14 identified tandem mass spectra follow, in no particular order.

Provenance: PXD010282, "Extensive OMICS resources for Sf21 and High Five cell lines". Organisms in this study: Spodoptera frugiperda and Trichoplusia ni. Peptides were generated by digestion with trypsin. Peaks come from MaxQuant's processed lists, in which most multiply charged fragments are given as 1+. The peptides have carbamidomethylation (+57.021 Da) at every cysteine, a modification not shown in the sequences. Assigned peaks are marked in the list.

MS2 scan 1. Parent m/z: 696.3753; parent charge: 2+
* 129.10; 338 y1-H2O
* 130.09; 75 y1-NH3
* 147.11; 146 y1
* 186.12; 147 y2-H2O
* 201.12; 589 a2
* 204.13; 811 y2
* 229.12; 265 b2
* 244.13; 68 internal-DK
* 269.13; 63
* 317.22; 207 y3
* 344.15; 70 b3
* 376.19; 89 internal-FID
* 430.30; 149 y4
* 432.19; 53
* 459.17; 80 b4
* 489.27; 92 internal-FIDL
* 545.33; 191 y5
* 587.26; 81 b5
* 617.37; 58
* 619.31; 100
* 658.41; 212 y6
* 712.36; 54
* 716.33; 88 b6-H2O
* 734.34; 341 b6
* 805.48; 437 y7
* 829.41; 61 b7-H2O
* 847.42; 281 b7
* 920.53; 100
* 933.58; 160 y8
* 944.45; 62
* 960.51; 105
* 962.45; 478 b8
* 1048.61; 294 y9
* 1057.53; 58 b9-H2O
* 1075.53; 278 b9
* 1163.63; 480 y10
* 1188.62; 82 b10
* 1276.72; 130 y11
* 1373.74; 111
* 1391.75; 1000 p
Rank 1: DLDDKFIDLIGK - near certain, 99%

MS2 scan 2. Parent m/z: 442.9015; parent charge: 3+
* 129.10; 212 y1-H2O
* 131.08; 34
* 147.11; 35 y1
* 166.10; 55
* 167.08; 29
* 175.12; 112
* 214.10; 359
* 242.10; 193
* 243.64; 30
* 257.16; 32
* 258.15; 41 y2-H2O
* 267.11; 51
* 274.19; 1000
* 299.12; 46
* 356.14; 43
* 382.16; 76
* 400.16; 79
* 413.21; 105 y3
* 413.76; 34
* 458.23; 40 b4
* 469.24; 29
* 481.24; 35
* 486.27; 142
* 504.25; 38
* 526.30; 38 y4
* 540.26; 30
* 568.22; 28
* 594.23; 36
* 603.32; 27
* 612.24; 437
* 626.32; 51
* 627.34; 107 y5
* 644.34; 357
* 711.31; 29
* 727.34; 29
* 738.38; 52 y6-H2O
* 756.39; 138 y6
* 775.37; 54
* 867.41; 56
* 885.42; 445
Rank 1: VKDDIETLHEK - very likely, 90%

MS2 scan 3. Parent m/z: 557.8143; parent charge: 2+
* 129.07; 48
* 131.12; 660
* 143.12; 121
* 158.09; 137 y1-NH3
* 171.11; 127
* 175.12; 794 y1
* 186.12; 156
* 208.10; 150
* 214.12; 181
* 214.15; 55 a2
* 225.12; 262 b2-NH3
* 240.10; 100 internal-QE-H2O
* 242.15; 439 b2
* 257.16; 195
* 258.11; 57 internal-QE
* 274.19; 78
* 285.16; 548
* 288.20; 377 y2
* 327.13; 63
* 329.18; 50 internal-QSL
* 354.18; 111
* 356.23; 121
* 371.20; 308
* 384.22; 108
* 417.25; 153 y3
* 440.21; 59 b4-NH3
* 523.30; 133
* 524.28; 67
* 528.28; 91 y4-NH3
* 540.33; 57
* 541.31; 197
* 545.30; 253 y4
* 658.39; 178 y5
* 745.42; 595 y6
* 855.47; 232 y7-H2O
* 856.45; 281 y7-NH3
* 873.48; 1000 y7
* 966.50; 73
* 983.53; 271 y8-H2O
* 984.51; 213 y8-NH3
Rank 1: LQQSLQELR - near certain, 99%

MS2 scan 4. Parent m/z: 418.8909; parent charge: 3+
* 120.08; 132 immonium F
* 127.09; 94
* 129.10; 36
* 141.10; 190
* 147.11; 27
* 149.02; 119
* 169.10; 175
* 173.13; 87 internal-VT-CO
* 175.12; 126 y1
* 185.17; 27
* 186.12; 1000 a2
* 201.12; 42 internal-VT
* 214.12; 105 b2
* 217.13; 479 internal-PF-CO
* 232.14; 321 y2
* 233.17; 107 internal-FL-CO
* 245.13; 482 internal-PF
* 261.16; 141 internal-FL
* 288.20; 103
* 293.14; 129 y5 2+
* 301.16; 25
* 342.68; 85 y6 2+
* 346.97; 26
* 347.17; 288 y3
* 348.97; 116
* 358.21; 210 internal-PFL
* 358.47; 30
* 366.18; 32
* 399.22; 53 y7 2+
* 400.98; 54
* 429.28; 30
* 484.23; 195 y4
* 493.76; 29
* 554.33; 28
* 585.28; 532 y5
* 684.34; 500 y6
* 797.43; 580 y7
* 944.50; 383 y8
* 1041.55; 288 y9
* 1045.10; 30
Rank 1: NVPFLVTHDGR - near certain, 99%

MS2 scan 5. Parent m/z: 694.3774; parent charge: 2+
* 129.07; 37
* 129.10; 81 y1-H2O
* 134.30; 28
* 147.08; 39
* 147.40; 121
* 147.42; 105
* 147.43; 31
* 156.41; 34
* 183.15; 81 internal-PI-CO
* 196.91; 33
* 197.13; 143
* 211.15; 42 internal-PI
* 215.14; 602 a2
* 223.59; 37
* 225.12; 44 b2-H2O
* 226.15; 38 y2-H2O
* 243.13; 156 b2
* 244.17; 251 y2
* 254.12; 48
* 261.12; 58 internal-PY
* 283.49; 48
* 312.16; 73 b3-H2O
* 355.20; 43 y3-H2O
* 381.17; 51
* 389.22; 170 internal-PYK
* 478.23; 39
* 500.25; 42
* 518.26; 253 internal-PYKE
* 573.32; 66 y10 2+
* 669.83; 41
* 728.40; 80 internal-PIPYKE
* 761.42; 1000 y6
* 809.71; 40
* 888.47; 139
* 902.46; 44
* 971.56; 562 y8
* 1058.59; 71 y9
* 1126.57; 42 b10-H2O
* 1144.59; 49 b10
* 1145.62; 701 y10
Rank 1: EISSPIPYKEPK - very likely, 90%

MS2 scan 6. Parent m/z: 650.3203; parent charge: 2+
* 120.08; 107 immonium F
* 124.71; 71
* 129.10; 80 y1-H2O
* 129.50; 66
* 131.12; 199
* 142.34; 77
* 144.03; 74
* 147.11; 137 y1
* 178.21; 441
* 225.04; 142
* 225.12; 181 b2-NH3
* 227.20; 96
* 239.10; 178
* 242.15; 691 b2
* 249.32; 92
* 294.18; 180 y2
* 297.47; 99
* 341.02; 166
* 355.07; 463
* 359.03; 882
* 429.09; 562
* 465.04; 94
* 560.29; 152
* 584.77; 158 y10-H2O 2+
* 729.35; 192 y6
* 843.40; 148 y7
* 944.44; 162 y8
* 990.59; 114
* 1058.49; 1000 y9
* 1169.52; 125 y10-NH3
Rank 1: IQNTNSSNFFK - near certain, 99%

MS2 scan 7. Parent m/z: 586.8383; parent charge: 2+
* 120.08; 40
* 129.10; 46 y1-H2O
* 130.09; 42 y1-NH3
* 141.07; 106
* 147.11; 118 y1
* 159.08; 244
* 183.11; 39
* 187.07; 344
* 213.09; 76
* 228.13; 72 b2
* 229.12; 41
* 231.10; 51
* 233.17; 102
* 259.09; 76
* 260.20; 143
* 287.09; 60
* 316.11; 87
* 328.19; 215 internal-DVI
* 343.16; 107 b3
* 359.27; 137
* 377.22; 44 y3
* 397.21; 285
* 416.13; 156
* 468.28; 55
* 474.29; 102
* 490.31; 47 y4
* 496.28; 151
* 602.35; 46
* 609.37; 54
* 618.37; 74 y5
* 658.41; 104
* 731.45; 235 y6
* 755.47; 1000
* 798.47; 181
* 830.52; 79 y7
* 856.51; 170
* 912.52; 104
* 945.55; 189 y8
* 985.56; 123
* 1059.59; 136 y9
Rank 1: LNDVIQLMVK - near certain, 99%

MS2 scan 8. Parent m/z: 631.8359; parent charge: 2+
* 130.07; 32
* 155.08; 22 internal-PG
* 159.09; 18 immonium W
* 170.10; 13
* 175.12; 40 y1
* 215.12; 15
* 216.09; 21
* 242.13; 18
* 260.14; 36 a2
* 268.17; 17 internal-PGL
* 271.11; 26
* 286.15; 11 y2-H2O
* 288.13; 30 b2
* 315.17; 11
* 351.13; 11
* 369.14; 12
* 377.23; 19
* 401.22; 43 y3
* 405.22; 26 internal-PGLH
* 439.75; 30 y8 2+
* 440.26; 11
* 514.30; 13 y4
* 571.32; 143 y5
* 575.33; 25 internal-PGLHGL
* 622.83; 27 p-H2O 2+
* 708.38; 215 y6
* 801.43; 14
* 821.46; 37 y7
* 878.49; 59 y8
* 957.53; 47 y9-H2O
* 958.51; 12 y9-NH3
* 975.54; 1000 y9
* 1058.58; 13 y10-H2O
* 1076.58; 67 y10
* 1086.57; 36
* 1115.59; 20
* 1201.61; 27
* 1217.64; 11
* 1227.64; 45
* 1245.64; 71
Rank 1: WTPGLHGLPER - near certain, 99%

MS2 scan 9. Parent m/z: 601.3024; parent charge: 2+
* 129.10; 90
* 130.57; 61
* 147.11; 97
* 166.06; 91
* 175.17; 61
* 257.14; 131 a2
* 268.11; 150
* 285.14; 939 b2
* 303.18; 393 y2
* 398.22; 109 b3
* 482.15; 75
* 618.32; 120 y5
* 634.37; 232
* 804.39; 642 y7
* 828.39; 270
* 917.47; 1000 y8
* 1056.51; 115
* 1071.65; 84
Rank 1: FHIADVTDQR - very likely, 90%

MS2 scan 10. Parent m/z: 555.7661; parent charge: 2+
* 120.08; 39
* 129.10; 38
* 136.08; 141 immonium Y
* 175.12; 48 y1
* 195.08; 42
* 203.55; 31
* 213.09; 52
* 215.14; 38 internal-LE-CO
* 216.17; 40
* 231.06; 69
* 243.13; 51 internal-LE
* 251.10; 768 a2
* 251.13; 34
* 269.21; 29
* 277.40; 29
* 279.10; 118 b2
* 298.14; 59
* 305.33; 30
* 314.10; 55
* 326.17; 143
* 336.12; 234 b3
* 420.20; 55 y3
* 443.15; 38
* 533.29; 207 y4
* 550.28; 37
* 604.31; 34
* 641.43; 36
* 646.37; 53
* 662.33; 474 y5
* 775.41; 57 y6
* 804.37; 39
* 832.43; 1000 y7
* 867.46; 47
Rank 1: DYGLEINMR - near certain, 99%

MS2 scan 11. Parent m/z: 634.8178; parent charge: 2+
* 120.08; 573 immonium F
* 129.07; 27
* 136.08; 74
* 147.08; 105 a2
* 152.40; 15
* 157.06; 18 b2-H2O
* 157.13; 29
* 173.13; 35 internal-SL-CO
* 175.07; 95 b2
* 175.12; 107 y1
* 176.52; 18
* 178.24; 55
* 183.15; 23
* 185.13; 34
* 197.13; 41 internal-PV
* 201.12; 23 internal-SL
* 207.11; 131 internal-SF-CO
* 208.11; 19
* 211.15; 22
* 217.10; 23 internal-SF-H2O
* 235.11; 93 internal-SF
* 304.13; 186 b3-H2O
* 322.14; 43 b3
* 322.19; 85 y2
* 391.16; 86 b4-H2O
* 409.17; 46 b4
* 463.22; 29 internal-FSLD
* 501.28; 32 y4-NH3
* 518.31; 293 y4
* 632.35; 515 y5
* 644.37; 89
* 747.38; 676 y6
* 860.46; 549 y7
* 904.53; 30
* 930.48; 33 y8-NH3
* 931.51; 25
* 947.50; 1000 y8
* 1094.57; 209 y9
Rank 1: SSFSLDNPVFR - near certain, 99%

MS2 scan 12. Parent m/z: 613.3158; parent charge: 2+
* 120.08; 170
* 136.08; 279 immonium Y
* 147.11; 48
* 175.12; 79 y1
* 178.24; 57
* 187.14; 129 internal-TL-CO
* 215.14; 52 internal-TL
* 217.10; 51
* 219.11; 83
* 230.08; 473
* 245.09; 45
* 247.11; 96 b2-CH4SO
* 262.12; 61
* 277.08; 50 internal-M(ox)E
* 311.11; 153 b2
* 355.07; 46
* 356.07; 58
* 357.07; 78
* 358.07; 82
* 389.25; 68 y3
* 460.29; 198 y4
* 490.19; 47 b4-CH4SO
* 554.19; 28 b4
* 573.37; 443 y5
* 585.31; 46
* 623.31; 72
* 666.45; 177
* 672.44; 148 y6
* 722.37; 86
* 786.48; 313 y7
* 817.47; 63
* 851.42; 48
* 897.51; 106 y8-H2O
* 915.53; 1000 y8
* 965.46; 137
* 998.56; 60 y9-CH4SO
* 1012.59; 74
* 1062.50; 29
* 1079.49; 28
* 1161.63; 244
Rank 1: YM(ox)ENVIATLR - near certain, 99%

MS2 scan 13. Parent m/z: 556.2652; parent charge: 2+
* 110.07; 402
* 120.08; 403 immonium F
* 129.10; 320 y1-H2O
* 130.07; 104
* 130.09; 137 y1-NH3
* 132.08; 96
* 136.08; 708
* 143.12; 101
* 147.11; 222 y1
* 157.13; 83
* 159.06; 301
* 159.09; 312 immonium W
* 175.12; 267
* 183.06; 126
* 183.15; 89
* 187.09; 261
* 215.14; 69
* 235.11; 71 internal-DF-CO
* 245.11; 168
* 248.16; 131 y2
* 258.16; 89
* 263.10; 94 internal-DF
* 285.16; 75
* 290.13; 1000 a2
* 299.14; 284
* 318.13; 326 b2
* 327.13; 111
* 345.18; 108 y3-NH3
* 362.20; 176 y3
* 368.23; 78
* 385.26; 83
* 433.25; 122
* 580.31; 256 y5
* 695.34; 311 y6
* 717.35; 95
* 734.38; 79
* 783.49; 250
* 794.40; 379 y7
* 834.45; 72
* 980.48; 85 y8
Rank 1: MWVDFANTK - near certain, 99%

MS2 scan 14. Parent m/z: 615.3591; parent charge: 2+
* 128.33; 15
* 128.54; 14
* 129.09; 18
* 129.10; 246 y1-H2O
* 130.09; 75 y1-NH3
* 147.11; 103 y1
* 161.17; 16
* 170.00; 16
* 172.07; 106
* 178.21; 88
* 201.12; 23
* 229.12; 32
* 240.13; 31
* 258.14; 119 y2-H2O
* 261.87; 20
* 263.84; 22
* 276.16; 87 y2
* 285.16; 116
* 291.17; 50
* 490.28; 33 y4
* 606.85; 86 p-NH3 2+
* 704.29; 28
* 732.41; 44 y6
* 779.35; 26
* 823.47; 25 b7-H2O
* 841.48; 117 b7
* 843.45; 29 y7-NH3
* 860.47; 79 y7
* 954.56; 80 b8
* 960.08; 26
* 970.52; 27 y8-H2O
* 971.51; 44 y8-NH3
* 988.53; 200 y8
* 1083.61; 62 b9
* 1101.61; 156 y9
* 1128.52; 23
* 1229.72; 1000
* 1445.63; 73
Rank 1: KLQQELTIEK - near certain, 99%